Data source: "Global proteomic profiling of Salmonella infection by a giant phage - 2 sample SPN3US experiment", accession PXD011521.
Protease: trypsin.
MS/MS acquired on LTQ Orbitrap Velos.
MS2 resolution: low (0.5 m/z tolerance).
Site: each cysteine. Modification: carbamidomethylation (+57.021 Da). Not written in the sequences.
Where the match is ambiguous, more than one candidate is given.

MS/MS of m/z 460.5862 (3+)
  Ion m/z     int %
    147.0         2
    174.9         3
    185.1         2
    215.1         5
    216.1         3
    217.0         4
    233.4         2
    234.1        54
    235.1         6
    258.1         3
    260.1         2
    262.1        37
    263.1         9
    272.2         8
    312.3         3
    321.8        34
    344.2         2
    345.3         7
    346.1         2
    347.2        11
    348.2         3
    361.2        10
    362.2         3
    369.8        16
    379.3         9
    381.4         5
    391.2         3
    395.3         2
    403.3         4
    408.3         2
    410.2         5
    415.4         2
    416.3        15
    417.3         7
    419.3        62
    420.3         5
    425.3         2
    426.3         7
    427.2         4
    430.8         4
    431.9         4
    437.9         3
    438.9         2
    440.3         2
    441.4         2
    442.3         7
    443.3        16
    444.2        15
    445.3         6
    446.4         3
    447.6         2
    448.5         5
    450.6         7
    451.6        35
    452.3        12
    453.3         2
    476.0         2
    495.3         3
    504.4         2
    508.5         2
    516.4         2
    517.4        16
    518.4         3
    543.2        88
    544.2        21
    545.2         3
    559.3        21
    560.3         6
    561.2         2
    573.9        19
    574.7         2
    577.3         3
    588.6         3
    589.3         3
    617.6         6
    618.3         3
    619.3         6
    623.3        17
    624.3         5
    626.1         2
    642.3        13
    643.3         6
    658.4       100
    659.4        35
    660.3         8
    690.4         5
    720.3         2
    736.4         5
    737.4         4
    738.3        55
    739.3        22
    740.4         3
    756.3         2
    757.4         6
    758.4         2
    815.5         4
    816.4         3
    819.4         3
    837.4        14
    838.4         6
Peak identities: 147.0 y1 +K, 234.1 y2 +S, 347.2 y3 +I, 623.3 y5 +YL, 738.3 y6 +D, 369.8 y6(2+), 837.4 y7 +V, 419.3 y7(2+), 543.2 b5, 272.2 b5(2+), 642.3 b6 +V, 321.8 b6(2+), 757.4 b7 +D, 379.3 b7(2+), 517.4 b9(2+) +YL, 573.9 b10(2+) +I, 442.3 y4-18, 443.3 y4-17, 361.2 y6-17(2+) or y6-18(2+), 544.2 b5 iso1, 643.3 b6 iso1, 758.4 b7 iso1, 838.4 y7 iso1
Possible sequences:
- RAQ(+0.98)SVVDYLISK (90%)
PTMs: deamidation on Q3
Formula: C61H102N16O20
Precursor error: -6.4 ppm
Backbone bonds with an ion: 6 of 11
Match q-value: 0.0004
Observed mass: 1378.737 Da
Residues the ladder does not order: R1-V5, Y8-L9